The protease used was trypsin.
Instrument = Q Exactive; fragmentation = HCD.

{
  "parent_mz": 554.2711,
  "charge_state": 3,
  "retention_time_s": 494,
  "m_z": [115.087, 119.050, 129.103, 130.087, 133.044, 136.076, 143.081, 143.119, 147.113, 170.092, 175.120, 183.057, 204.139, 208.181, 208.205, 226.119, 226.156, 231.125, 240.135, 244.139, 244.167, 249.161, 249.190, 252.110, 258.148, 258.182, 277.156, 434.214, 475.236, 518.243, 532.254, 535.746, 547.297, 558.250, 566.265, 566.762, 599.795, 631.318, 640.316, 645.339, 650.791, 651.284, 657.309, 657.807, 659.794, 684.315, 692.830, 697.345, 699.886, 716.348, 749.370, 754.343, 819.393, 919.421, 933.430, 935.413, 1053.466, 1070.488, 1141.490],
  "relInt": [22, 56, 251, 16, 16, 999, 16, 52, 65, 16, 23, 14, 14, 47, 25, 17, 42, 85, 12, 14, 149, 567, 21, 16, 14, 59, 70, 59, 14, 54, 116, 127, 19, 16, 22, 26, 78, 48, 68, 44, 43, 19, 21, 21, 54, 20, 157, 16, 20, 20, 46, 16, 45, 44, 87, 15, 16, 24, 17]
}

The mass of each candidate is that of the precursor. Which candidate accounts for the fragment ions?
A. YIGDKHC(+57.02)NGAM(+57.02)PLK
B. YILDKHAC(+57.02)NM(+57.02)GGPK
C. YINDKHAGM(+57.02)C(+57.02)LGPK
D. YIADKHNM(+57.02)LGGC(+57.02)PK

D.

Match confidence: strong, 85%
What each peak is: 129.10: y1-H2O; 130.09: y1-NH3; 133.04: imm(C(cam)); 136.08: imm(Y); 147.11: y1; 226.16: y2-H2O; 244.17: y2; 249.16: a2; 252.11: int. HN; 277.16: b2; 518.24: y5; 535.75: y9 2+; 599.80: y10 2+; 631.32: y6; 657.31: y11 2+; 657.81: y11 2+ isotope; 684.32: y12-NH3 2+; 692.83: y12 2+; 749.37: y13 2+; 819.39: y7; 933.43: y8; 1053.47: y9-NH3; 1070.49: y9